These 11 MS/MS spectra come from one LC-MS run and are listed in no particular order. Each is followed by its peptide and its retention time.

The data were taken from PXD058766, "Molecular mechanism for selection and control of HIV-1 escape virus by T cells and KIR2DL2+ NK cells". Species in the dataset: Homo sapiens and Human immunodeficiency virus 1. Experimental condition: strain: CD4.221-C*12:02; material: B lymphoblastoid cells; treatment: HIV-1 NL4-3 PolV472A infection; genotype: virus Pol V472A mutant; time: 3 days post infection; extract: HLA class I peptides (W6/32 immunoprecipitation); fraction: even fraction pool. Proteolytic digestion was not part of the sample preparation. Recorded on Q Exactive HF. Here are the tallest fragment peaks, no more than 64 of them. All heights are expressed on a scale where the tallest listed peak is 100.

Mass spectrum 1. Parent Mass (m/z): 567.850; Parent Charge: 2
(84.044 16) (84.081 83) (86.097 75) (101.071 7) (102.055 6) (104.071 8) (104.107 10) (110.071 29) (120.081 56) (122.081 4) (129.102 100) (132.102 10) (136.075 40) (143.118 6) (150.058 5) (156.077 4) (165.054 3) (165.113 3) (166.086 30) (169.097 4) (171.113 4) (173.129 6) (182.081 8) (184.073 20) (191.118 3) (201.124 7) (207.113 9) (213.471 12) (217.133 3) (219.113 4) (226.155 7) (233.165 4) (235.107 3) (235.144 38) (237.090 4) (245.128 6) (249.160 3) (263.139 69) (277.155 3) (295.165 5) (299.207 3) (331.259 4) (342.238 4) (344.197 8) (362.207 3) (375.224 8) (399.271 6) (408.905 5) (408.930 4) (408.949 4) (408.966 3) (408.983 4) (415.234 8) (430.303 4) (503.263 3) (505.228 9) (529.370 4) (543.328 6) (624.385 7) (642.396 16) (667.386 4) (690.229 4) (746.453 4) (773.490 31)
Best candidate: YVVPFVAKVL 95%
Annotation: 84.081 immonium K-NH3, 86.097 immonium L/I, 120.081 immonium F, 132.102 y1+, 136.075 immonium Y, 143.118 int(VA-CO), 171.113 int(VA), 235.144 a2+, 245.128 b2-H2O+, 263.139 b2+, 299.207 int(VAK), 342.238 y3-NH3+, 344.197 b3-H2O+, 362.207 b3+, 415.234 int(PFVA), 430.303 y4+, 529.370 y5+, 543.328 int(PFVAK), 642.396 int(PFVAKV), 773.490 y7+
Elution time: 70.6 minutes

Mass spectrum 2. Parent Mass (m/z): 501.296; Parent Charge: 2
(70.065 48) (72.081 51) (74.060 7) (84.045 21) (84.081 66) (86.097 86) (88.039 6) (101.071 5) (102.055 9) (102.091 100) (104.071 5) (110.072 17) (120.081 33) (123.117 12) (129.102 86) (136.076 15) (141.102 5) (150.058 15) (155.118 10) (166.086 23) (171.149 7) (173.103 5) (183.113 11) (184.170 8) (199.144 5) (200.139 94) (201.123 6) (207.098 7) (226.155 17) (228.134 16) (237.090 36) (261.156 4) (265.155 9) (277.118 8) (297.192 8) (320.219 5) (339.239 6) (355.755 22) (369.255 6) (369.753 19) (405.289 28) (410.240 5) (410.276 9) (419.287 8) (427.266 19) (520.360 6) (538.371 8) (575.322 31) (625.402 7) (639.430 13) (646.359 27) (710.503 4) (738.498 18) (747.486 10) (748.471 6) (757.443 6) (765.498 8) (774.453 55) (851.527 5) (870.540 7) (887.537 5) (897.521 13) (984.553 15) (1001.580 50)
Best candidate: NIKAPKISM 99%
Annotation: 70.065 immonium P, 84.081 immonium K-NH3, 86.097 immonium L/I, 150.058 y1+, 200.139 a2+, 228.134 b2+, 237.090 y2+, 297.192 int(KAP), 339.239 int(PKI), 410.240 b4-NH3+, 410.276 int(IKAP), 427.266 b4+, 575.322 y5+, 646.359 y6+, 747.486 b7-H2O+, 748.471 b7-NH3+, 765.498 b7+, 774.453 y7+, 887.537 y8+, 1001.580 precursor+
Elution time: 40.5 minutes

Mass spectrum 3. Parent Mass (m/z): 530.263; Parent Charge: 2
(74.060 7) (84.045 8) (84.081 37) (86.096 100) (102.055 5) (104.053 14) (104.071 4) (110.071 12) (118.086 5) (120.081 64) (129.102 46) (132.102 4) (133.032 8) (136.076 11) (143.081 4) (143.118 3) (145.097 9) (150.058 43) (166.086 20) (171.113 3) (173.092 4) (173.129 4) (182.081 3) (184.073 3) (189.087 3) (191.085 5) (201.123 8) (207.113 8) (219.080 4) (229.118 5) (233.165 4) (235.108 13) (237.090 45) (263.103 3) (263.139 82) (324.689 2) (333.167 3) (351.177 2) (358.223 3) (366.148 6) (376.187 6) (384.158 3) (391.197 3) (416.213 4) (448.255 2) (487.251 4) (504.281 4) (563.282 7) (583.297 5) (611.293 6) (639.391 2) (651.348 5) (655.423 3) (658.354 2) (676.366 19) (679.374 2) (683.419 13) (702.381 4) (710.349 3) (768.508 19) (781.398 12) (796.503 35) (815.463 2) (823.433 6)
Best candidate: TAKDFIFSM 99%
Annotation: 74.060 a1+, 84.081 immonium K-NH3, 86.096 immonium L/I, 104.053 immonium M, 120.081 immonium F, 145.097 a2+, 150.058 y1+, 173.092 b2+, 207.113 int(FS-CO), 219.080 y2-H2O+, 235.108 int(FS), 237.090 y2+, 263.103 int(DF), 366.148 y3-H2O+, 376.187 int(DFI), 384.158 y3+, 391.197 int(KDF), 416.213 b4+, 504.281 int(KDFI), 563.282 b5+, 658.354 b6-H2O+, 676.366 b6+, 823.433 b7+
Elution time: 65.8 minutes

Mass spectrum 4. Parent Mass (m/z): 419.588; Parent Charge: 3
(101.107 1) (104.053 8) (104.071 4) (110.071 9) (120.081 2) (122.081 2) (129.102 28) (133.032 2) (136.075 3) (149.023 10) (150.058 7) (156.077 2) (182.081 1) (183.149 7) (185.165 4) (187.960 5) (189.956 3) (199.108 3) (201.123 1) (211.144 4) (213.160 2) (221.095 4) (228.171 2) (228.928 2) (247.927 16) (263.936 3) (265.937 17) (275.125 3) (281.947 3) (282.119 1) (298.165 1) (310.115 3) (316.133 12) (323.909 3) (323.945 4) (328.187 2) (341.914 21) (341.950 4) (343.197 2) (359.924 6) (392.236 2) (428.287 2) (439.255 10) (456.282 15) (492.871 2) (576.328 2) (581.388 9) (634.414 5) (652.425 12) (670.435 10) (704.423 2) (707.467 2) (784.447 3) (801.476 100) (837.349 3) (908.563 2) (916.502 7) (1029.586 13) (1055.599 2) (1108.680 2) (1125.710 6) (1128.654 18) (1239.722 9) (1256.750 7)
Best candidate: KVIDPKRAKAM 99%
Annotation: 101.107 a1+, 104.053 immonium M, 150.058 y1+, 185.165 int(VI-CO), 211.144 b2-NH3+, 213.160 int(VI), 221.095 y2+, 228.171 b2+, 328.187 int(VID), 428.287 a4+, 439.255 b4-NH3+, 456.282 b4+, 576.328 y5+, 581.388 int(PKRAK), 652.425 int(PKRAKA), 704.423 y6+, 784.447 y7-NH3+, 801.476 y7+, 908.563 b8+, 916.502 y8+, 1029.586 y9+, 1128.654 y10+, 1256.750 precursor+
Elution time: 27.2 minutes

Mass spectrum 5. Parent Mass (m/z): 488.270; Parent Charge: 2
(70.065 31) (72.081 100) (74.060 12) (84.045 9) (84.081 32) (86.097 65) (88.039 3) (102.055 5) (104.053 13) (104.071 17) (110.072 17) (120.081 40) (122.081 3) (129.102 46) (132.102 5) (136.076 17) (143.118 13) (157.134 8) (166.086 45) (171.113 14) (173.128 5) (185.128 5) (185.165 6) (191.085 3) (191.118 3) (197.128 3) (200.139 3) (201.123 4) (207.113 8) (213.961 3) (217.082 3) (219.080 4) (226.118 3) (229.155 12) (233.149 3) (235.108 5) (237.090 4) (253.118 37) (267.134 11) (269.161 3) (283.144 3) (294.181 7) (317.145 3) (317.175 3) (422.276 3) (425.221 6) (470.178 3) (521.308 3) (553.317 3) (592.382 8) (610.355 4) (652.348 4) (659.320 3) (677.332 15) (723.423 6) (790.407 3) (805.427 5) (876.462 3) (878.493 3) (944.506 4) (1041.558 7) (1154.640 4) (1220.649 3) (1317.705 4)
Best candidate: VAKPPVMSF 99%
Annotation: 70.065 immonium P, 72.081 immonium V, 84.081 immonium K-NH3, 104.053 immonium M, 120.081 immonium F, 143.118 a2+, 166.086 y1+, 171.113 b2+, 191.085 int(MS-CO), 197.128 int(PV), 200.139 int(AK), 219.080 int(MS), 235.108 y2-H2O+, 253.118 y2+, 294.181 int(PPV), 422.276 int(KPPV), 425.221 int(PPVM), 592.382 b6+, 659.320 y6-H2O+, 677.332 y6+, 723.423 b7+, 805.427 y7+, 876.462 y8+
Elution time: 52.1 minutes

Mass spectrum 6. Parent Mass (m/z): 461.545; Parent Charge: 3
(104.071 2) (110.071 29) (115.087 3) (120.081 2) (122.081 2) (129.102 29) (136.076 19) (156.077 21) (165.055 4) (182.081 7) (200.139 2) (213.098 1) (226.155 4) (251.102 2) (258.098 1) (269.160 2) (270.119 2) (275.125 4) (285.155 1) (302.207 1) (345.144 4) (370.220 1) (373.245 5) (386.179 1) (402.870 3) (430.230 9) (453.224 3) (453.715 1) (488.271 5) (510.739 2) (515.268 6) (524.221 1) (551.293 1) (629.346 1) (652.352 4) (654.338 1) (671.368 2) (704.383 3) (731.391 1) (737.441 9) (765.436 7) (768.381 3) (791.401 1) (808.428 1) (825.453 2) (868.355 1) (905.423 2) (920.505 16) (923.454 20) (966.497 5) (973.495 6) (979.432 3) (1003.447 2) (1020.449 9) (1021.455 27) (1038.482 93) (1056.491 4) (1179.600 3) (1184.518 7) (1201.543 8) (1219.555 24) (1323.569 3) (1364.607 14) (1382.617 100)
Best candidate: RSRDRHDDYY 99%
Annotation: 110.071 immonium H, 136.076 immonium Y, 182.081 y1+, 345.144 y2+, 453.224 b7-H2O++, 453.715 b7-NH3++, 510.739 b8-H2O++, 515.268 b4+, 524.221 int(DRHD), 654.338 b5-NH3+, 671.368 b5+, 791.401 b6-NH3+, 808.428 b6+, 868.355 y6+, 923.454 b7+, 1021.455 b8-NH3+, 1038.482 b8+, 1184.518 b9-NH3+, 1201.543 b9+, 1382.617 precursor+
Elution time: 24.6 minutes

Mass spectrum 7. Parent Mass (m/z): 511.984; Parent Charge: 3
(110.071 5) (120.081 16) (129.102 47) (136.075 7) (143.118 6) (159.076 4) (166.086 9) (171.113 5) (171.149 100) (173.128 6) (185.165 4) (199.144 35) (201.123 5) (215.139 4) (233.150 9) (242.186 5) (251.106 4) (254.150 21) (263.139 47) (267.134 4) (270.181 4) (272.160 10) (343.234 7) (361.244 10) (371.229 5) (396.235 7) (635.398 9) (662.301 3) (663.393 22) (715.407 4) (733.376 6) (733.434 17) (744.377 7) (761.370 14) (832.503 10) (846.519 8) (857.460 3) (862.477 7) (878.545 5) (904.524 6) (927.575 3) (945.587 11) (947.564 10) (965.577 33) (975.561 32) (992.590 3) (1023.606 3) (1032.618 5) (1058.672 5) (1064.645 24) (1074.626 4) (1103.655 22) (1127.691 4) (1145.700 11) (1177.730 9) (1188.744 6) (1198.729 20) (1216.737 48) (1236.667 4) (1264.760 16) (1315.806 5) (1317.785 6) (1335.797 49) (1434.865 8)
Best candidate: VVASLVSTRFIKLT 99%
Annotation: 120.081 immonium F, 143.118 int(VA-CO), 159.076 int(AS), 171.113 int(VA), 171.149 a2+, 173.128 int(SL-CO), 199.144 b2+, 201.123 int(SL), 215.139 y2-H2O+, 233.150 y2+, 242.186 a3+, 254.150 int(ASL-H2O), 270.181 b3+, 272.160 int(ASL), 343.234 y3-H2O+, 361.244 y3+, 371.229 int(VASL), 878.545 y7+, 947.564 y8-H2O+, 965.577 y8+, 1064.645 y9+, 1177.730 y10+, 1264.760 y11+, 1317.785 y12-H2O+, 1335.797 y12+, 1434.865 y13+
Elution time: 59.2 minutes

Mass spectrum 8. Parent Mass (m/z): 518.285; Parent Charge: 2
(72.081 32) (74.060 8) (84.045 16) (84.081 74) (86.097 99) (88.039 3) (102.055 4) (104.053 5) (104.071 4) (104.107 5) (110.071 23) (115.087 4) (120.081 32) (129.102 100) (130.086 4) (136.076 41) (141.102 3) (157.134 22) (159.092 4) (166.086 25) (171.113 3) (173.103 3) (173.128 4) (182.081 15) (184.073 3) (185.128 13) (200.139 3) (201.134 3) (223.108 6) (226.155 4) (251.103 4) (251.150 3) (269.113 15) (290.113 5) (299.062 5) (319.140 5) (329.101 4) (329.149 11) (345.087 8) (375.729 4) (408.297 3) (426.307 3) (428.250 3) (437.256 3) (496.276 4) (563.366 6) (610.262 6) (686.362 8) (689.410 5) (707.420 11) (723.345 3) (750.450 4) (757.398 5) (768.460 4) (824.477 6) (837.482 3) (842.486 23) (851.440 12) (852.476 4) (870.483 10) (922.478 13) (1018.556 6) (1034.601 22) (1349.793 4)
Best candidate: LAKLHGSYF 99%
Annotation: 84.081 immonium K-NH3, 86.097 immonium L/I, 110.071 immonium H, 120.081 immonium F, 136.076 immonium Y, 157.134 a2+, 166.086 y1+, 185.128 b2+, 200.139 int(AK), 223.108 int(SY-CO), 251.103 int(SY), 251.150 int(LH), 329.149 y2+, 408.297 b4-H2O+, 426.307 b4+, 563.366 b5+, 610.262 y5+, 689.410 b7-H2O+, 707.420 b7+, 723.345 y6+, 842.486 a8+, 851.440 y7+, 852.476 b8-H2O+, 870.483 b8+, 922.478 y8+
Elution time: 41.3 minutes

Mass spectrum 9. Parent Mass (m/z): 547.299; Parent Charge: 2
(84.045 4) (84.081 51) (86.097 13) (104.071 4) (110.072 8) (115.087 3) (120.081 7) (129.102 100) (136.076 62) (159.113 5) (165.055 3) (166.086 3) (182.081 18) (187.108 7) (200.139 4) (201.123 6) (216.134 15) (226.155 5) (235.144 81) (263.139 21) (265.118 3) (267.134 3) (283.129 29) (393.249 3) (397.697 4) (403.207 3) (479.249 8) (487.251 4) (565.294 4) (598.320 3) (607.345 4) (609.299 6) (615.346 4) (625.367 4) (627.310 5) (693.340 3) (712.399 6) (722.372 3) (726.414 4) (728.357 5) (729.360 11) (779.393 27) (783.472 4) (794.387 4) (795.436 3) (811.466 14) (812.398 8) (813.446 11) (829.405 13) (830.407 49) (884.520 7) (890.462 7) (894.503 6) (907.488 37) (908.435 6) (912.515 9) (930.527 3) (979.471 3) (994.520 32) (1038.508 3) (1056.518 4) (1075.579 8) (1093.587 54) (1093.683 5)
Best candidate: VSKGDKPVTY 99%
Annotation: 84.081 immonium K-NH3, 136.076 immonium Y, 159.113 a2+, 182.081 y1+, 187.108 b2+, 265.118 y2-H2O+, 283.129 y2+, 479.249 y4+, 487.251 b5+, 598.320 b6-NH3+, 607.345 y5+, 615.346 b6+, 712.399 b7+, 722.372 y6+, 779.393 y7+, 783.472 a8+, 811.466 b8+, 884.520 a9+, 890.462 y8-NH3+, 894.503 b9-H2O+, 907.488 y8+, 912.515 b9+, 994.520 y9+, 1093.587 precursor+
Elution time: 28.3 minutes

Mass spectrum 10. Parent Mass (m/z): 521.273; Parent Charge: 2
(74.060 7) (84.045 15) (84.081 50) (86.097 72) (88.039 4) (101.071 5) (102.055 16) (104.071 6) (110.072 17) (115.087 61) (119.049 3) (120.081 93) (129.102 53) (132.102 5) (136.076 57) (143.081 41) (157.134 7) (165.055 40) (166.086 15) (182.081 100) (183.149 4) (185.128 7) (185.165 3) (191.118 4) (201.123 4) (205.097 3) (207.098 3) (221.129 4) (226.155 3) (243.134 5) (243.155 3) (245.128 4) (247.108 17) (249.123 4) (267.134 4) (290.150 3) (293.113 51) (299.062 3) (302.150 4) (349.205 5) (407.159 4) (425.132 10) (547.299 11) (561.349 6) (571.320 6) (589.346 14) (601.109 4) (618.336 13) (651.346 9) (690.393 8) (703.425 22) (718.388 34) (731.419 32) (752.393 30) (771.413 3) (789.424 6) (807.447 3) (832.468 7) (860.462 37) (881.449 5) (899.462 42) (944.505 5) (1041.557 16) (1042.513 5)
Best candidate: AAFTRALEY 99%
Annotation: 74.060 immonium T, 84.045 immonium E-H2O, 86.097 immonium L/I, 102.055 immonium E, 115.087 a2+, 120.081 immonium F, 136.076 immonium Y, 143.081 b2+, 157.134 int(AL-CO), 182.081 y1+, 185.128 int(AL), 221.129 int(FT-CO), 243.134 int(LE), 249.123 int(FT), 290.150 b3+, 293.113 y2-H2O+, 547.299 b5+, 618.336 b6+, 651.346 y5+, 703.425 a7+, 731.419 b7+, 752.393 y6+, 832.468 a8+, 860.462 b8+, 881.449 y7-H2O+, 899.462 y7+
Elution time: 50.1 minutes

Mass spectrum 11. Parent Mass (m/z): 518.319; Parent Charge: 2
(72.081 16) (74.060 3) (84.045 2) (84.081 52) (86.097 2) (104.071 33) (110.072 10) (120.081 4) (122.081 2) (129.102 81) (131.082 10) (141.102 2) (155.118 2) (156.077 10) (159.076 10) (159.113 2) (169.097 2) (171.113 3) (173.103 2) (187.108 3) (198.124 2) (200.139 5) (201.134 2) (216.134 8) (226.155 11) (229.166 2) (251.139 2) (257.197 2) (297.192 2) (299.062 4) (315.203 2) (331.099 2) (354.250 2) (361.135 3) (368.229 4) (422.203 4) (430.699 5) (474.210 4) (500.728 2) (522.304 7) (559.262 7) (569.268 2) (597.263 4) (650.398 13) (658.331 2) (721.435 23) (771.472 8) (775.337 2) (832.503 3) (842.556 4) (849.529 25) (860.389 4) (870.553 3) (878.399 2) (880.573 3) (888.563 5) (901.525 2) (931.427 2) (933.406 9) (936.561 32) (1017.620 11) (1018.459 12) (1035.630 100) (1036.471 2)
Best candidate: VSKAKTRVF 99%
Annotation: 72.081 immonium V, 74.060 immonium T, 84.081 immonium K-NH3, 120.081 immonium F, 159.113 a2+, 169.097 b2-H2O+, 187.108 b2+, 297.192 b3-H2O+, 315.203 b3+, 368.229 b4-H2O+, 522.304 y4+, 650.398 y5+, 721.435 y6+, 832.503 y7-NH3+, 842.556 a8+, 849.529 y7+, 870.553 b8+, 936.561 y8+, 1035.630 precursor+
Elution time: 26.7 minutes